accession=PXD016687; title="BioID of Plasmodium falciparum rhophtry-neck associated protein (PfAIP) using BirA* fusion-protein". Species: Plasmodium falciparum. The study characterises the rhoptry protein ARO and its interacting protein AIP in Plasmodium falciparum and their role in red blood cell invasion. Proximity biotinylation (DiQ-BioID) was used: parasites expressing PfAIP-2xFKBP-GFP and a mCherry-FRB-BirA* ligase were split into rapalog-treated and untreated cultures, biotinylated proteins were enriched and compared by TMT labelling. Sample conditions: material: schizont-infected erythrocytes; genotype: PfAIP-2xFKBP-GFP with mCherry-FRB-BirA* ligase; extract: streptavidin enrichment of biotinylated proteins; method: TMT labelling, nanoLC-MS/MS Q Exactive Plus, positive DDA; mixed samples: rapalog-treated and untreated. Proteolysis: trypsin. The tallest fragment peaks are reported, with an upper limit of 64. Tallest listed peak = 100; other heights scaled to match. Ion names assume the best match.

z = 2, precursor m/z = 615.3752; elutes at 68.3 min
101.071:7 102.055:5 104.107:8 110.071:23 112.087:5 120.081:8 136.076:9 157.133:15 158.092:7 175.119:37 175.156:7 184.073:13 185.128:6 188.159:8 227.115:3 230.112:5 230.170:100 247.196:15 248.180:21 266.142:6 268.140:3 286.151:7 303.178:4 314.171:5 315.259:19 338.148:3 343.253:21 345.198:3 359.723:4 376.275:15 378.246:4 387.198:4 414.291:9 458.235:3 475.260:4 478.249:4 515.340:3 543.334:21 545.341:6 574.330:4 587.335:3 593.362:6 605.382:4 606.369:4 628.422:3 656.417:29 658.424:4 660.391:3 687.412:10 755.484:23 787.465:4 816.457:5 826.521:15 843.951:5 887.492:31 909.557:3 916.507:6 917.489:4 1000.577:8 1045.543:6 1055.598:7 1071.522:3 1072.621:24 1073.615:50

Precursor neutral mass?
Mass (neutral) 1228.736 Da, computed as (m/z − 1.00728) × 2.

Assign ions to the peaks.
{"immonium Q": 101.071, "immonium E": 102.055, "immonium R-NH3": 112.087, "y1-NH3": 158.092, "y1": 175.119, "tag ion": 230.170, "y2-NH3": 286.151, "y2": 303.178, "int AEL": 314.171, "a1": 315.259, "b1": 343.253, "y3-NH3": 387.198, "b2": 414.291, "y4-NH3": 458.235, "y4": 475.260, "a3": 515.340, "b3": 543.334, "y5": 574.330, "prec-H2O^2": 606.369, "a4": 628.422, "b4": 656.417, "y6": 687.412, "b5": 755.484, "y7": 816.457, "b6": 826.521, "y8": 887.492, "b7-H2O": 909.557}

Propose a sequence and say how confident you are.
[+229.1629]-IAELVATQR
Probability: 0.99

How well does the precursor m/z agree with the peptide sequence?
The theoretical value, m/z 615.3744, yields a relative error of +1.3 ppm.

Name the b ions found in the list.
b1, b2, b3, b4, b5 and b6.